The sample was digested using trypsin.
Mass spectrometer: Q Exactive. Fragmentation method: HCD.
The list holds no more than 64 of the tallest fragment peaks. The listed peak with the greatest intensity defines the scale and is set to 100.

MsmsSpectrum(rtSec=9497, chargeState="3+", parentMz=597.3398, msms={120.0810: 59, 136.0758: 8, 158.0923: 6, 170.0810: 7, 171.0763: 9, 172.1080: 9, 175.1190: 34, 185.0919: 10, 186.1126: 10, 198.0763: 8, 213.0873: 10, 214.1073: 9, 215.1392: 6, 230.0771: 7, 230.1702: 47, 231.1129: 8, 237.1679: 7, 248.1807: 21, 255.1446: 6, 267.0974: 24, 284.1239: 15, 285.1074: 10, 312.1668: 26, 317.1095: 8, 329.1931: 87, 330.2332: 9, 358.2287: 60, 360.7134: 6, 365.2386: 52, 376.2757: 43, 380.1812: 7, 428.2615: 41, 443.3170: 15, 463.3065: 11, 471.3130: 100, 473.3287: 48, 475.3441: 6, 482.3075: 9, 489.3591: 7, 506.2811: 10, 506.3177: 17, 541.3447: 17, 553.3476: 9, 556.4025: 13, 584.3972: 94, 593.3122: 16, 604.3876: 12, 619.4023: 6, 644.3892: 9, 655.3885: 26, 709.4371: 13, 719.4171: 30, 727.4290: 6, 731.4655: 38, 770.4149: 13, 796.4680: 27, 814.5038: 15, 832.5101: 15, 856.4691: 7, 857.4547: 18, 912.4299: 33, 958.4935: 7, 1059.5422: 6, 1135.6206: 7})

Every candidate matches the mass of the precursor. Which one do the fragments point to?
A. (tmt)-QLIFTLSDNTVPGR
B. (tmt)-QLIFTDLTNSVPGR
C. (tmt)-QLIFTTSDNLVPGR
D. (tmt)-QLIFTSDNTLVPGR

(tmt)-QLIFTTSDNLVPGR, listed as C.

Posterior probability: 99%
Peak labels: 471.3130 -> b(2), 584.3972 -> b(3), 329.1931 -> y(3), 358.2287 -> b(1), 120.0810 -> imm. F, 230.1702 -> intact tag, 428.2615 -> y(4), 731.4655 -> b(4), 175.1190 -> y(1), 312.1668 -> y(3)-NH3, 655.3885 -> y(6), 857.4547 -> y(8), 541.3447 -> y(5), 814.5038 -> b(5)-H2O, 832.5101 -> b(5), 443.3170 -> a(2), 770.4149 -> y(7), 556.4025 -> a(3), 330.2332 -> a(1), 317.1095 -> int(SDN), 230.0771 -> int(DN), 1135.6206 -> b(8), 958.4935 -> y(9), 1059.5422 -> y(10), 158.0923 -> y(1)-NH3